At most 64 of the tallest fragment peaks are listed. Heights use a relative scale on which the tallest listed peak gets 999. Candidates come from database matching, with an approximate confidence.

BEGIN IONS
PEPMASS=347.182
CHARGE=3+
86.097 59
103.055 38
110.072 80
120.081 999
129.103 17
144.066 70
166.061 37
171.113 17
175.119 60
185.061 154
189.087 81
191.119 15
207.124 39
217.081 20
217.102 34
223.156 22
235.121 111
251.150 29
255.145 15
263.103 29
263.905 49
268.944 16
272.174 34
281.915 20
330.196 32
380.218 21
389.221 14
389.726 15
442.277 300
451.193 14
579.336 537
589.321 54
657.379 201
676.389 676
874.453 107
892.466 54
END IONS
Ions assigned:
175.119  y_1
272.174  y_2
442.277  y_4
579.336  y_5
676.389  y_6
389.221  y_7(2+)
892.466  y_8
263.103  b_2
255.145  y_2-NH3
380.218  y_7-H2O(2+)
874.453  y_8-H2O
171.113  LG internal
189.087  DT-CO internal
207.124  PH-CO internal
217.081  DT internal
223.156  HL-CO internal
235.121  PH internal
251.150  HL internal
451.193  DTPH internal
86.097  imm L/I
110.072  imm H
120.081  imm F
Match: FDTPHLGPR (prob. 99%)
Modifications: none | Formula: C47H70N14O13 | Theoretical neutral mass: 1038.5247 Da | Cleavages seen: 7 of 8 | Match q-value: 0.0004 | Precursor neutral mass: 1038.524 Da | Order not fixed by the main ion series: L6-G7

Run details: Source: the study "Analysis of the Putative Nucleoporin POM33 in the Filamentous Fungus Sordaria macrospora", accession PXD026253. The specimen is from Sordaria macrospora. Digestion enzyme: trypsin. The peptides were measured on Q Exactive HF. These are deconvoluted peaks, so an ion of higher charge, the precursor included, can appear at its 1+ m/z.